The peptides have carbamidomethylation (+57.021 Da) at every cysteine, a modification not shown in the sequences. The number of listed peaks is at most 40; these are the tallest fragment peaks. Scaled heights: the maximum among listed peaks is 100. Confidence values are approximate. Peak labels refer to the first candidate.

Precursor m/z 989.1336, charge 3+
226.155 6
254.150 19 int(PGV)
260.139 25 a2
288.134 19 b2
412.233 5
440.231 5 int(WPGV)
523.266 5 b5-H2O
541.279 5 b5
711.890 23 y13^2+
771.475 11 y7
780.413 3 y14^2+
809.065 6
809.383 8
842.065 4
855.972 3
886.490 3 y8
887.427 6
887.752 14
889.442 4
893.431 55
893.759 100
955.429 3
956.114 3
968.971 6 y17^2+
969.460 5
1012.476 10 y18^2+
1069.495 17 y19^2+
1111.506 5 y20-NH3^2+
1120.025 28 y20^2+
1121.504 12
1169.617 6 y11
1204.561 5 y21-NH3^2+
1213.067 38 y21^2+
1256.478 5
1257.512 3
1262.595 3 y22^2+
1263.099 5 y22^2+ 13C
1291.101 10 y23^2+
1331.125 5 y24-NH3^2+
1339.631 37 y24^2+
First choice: TWPGVWTNSCCGHPRPGEDIALAVER
How sure: firm
PTMs: only the fixed ones; Elemental formula: C128H193N39O39S2; Monoisotopic mass: 2964.3759 Da; Species: Frankia alni

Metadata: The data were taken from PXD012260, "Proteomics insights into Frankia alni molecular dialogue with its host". Sample origin: Frankia alni ACN14a. Experimental condition: strain: ACN14a. Proteins were subjected to digestion with trypsin. MS instrument: Q Exactive.